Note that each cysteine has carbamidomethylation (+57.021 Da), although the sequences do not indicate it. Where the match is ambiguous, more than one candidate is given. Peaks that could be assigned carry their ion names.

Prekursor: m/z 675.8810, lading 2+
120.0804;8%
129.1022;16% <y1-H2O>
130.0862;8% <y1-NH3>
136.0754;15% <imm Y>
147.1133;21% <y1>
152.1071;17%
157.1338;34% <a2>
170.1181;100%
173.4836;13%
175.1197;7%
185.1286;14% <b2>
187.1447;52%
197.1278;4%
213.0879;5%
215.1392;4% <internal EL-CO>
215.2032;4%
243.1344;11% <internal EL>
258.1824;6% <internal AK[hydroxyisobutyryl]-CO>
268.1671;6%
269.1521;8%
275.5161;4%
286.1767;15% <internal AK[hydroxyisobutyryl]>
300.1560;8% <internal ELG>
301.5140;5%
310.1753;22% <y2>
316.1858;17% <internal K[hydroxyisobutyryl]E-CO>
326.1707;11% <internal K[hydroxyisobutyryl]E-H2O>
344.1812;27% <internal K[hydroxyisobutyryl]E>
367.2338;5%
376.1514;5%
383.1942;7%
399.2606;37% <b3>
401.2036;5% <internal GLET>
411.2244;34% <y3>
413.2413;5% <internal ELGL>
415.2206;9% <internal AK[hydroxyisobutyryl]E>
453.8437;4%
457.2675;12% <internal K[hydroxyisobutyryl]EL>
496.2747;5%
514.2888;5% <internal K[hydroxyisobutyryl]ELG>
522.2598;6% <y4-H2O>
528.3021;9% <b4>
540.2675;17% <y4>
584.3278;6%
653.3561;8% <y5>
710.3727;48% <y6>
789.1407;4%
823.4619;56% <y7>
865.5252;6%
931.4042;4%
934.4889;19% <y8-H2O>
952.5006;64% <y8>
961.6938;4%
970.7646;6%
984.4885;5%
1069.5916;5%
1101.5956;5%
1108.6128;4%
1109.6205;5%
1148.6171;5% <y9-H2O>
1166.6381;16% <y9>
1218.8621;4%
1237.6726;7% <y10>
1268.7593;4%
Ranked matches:
#1 LAK[hydroxyisobutyryl]ELGLETYK (confidence 90%)
Elemental formula: C62H103N13O20
Precursor mass error: +2.4 ppm
Source protein: Amine oxidase [flavin-containing] B (Maob, Q8BW75)

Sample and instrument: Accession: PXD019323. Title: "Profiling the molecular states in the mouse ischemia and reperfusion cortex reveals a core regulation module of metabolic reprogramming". The sample derives from Mus musculus. Peptides were generated by digestion with trypsin. Peptides were fragmented with HCD and the spectra were recorded on Q Exactive Plus.